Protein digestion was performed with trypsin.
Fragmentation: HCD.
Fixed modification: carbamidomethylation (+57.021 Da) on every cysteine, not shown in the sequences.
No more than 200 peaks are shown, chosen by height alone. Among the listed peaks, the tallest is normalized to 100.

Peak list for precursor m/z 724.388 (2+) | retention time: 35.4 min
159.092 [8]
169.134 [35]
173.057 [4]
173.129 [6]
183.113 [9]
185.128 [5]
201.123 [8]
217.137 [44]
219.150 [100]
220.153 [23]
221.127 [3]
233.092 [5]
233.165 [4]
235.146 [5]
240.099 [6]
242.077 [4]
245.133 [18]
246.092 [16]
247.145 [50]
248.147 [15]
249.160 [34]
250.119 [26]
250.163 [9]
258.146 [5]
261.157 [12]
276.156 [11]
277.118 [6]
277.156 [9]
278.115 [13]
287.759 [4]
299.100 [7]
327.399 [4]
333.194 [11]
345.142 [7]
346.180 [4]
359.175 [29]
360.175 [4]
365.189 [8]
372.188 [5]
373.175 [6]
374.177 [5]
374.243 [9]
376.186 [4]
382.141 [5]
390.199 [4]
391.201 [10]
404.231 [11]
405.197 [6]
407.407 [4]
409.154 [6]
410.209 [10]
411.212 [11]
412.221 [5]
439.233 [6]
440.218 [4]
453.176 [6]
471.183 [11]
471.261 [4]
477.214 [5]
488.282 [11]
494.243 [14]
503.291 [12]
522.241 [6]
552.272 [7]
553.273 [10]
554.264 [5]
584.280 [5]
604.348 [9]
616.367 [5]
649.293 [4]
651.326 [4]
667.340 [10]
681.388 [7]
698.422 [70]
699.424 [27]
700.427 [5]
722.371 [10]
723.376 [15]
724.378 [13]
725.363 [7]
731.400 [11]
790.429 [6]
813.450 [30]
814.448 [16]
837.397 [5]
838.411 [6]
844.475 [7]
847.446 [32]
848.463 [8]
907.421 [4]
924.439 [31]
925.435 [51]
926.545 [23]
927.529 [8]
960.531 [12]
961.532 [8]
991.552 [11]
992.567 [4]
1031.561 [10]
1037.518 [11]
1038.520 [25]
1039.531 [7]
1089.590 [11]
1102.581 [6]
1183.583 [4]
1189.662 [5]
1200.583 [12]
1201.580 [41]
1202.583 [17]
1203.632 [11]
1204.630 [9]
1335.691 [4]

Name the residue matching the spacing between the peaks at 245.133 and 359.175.
The match is asparagine (N): gap 114.042, residue mass 114.043.

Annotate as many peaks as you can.
y3 374.243
y4 488.282
y6 698.422
y7 813.450
y8 926.545
y9 1089.590
y10 1203.632
b2 245.133
b3 359.175
b4 522.241
y4-NH3 471.261
y6-NH3 681.388
a2 217.137
a4 494.243
NYI internal 391.201
MNY internal 409.154
PLNN internal 439.233
DPLN internal 440.218
b3 iso1 360.175
y6 iso1 699.424
y6 iso2 700.427
y7 iso1 814.448
y10 iso1 1204.630

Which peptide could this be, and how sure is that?
LMNYIDPLNNIK [very strong]
Likely co-fragmented peptide: FVYISDGLFEEK [z=2] - b2 247.145, y2 276.156, y3 405.197, b3 410.209, y4 552.272, y6 722.371, y7 837.397, y8 924.439, y9 1037.518, y10 1200.583